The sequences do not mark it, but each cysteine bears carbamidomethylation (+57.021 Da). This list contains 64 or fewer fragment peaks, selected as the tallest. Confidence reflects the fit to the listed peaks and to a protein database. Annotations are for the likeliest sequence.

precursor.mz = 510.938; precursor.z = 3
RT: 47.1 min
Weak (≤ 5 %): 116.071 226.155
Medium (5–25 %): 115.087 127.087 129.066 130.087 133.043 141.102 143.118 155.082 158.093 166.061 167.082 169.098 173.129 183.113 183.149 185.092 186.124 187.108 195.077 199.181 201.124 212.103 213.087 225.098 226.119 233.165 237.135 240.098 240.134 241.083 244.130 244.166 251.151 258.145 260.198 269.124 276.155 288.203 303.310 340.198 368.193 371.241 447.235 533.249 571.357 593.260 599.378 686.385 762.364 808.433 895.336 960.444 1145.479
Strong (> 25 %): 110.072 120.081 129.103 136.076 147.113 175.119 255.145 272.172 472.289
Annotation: y1 at 175.119 | y2 at 272.172 | y3 at 371.241 | y3++ at 186.124 | y4 at 472.289 | y5 at 571.357 | y6 at 686.385 | b2 at 155.082 | b3 at 269.124 | b4 at 368.193 | b9 at 960.444 | y1-NH3 at 158.093 | y2-NH3 at 255.145 | b5-NH3++ at 240.134 | a2 at 127.087 | a4 at 340.198 | immonium Y at 136.076
Possible sequences:
1. GPNVKGEYDVTVPR, firm
Mods: none
Calculated monoisotopic mass: 1529.7838 Da
Intensity explained: 34%
Cleavages seen: 9 of 13
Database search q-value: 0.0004
Protein match: AHNAK nucleoprotein (Ahnak, E9Q616)
Species: Mus musculus
Order taken from the database: G1-P2, K5-Y8

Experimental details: Species sampled: Mus musculus. Sample conditions: strain: C57BL/6J; material: isolated lung alveolar type 2 cells; genotype: wild type (WT/CreERT). Protein cleavage by trypsin. The fragmentation method was HCD, and the measurements were made on Q Exactive HF.